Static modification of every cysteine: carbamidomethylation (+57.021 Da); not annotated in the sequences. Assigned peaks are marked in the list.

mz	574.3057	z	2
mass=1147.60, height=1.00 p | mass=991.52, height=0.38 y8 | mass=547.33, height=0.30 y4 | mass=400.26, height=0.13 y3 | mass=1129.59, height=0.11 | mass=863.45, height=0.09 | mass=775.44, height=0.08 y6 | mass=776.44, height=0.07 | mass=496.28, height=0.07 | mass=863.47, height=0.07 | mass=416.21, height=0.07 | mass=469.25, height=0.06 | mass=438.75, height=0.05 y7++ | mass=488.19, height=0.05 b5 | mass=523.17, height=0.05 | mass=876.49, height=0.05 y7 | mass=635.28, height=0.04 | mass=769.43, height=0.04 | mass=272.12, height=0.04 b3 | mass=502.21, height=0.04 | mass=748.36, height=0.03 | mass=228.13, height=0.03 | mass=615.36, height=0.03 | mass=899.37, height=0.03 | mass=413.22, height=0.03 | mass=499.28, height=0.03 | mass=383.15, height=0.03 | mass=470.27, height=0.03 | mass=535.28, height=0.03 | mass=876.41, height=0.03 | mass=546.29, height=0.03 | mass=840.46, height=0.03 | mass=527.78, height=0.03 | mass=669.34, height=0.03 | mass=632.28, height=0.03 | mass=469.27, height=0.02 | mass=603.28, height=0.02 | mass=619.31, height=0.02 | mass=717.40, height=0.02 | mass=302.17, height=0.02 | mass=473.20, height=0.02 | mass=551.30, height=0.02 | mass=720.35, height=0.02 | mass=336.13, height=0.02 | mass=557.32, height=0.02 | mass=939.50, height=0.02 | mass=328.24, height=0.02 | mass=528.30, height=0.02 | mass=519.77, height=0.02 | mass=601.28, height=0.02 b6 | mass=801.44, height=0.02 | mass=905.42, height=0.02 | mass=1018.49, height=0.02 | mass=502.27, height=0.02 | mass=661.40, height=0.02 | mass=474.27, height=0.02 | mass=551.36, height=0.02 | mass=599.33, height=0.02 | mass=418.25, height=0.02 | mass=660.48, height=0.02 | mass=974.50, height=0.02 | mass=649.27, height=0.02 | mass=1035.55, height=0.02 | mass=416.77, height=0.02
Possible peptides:
1) GVDTDIFKPR (very strong)
Molecular formula: C51H82N14O16
Explained intensity: 55%
Cleavages seen: 6 of 9
Protein's organism: Caulobacter vibrioides
Neutral mass: 1146.597 Da
Stretches of unproven order: G1-V2, K8-R10

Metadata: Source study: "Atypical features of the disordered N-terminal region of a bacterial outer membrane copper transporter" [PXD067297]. The sample was sourced from Caulobacter vibrioides NA1000. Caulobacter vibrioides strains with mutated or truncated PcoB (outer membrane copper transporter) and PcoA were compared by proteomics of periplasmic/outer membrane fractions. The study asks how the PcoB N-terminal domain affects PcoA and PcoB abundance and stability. Enzymatic digestion was performed using trypsin. The mass spectrometer used for acquisition was timsTOF Pro.